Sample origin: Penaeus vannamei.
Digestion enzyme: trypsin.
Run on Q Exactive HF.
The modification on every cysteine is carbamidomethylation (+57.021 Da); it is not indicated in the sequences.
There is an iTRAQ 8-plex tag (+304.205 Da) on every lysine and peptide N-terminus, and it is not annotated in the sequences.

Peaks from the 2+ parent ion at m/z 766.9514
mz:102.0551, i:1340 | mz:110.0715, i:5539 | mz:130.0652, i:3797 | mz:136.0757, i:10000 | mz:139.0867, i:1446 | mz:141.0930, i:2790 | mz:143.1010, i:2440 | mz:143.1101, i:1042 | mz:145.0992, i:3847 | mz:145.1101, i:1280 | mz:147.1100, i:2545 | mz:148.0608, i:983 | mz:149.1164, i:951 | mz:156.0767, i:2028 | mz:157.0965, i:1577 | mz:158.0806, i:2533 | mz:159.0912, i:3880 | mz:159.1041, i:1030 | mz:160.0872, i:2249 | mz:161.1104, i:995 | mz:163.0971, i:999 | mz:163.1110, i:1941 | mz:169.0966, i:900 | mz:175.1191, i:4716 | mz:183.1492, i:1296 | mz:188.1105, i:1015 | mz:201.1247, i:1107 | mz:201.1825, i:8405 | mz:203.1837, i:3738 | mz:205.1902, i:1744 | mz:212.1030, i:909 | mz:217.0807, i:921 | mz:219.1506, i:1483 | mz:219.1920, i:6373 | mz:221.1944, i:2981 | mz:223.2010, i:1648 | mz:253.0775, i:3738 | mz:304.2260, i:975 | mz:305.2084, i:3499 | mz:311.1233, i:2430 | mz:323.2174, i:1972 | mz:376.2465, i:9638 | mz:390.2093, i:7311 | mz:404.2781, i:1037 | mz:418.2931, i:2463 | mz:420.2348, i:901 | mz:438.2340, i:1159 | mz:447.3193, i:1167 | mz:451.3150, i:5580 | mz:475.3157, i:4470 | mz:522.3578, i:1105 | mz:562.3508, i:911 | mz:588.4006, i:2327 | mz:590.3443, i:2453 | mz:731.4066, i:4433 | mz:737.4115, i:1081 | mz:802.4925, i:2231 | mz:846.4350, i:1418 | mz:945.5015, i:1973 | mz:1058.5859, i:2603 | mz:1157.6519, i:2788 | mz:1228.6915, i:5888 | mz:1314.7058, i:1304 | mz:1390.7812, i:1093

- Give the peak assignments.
  y1 at 175.1191, y3 at 390.2093, y6 at 731.4066, y7 at 846.4350, y8 at 945.5015, y9 at 1058.5859, y10 at 1157.6519, b1 at 376.2465, b2 at 475.3157, b3 at 588.4006, b5 at 802.4925, a2 at 447.3193

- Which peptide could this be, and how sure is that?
  AVIVDIIDTNR (prob. 99%)

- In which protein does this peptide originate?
  Large ribosomal subunit protein eL14 (C7M84_017296, A0A423SKL5), residues 54 to 64.

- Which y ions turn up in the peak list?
  y1, y3, y6, y7, y8, y9 and y10.